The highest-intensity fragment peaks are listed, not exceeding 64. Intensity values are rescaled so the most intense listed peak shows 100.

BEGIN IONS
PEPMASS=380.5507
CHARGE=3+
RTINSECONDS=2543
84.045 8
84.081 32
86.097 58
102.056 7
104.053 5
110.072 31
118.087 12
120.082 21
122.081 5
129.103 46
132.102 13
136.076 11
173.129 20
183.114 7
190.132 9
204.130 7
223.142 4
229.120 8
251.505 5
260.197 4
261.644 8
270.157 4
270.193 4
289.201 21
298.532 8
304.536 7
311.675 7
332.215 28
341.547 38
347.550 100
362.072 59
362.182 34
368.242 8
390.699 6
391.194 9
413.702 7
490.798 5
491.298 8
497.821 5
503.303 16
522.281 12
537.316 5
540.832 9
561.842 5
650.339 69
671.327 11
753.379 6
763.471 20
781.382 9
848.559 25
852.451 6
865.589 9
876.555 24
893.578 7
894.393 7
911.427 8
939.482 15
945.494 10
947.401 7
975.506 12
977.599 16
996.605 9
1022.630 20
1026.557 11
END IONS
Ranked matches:
1. RLHDQMVKI, secure
PTMs: none
Explained intensity: 26%
Backbone bonds with an ion: 7 of 8
Peak assignments:
imm. Q-NH3 84.045
imm. K-NH3 84.081
imm. L/I 86.097
imm. M 104.053
imm. H 110.072
y1 132.102
b3²⁺ 204.130
y2 260.197
b4²⁺ 261.644
b2 270.193
b6²⁺ 391.194
b4 522.281
b5 650.339
b6 781.382

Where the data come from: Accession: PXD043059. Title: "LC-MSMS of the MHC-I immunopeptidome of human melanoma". Derived from Homo sapiens. Recorded for this sample: extract: MHC class I immunoprecipitated peptides. The samples were not digested with a protease. Instrument: orbitrap.